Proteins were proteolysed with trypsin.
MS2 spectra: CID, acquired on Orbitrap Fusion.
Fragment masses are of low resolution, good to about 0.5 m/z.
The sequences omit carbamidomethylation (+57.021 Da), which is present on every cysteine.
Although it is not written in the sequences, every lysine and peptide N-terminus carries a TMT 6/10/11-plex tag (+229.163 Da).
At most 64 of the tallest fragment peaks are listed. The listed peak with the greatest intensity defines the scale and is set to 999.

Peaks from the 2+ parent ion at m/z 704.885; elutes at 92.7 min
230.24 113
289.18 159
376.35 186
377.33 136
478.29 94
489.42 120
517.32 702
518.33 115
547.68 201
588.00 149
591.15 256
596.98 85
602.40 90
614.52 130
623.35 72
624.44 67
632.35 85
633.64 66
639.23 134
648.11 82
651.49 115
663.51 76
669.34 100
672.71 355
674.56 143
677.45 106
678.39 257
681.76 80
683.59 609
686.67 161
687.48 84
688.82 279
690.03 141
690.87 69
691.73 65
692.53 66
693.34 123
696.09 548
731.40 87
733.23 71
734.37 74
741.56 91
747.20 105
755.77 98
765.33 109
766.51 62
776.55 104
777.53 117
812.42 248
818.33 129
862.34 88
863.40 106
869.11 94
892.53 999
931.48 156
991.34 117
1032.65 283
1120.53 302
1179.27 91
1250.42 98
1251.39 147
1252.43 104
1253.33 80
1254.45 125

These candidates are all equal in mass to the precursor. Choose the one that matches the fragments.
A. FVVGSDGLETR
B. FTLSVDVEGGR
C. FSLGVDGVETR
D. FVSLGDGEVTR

Answer: B (FTLSVDVEGGR).

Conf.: near certain
Identified fragments: b6 = 892.53, y5 = 517.32, precursor-H2O^2+ = 696.09, b8 = 1120.53, y10 = 1032.65, b4 = 678.39, b3 = 591.15, y3 = 289.18, y9 = 931.48, y8 = 818.33, b5 = 777.53, y5 iso1 = 518.33, b2 = 478.29, y7 = 731.40, y6 = 632.35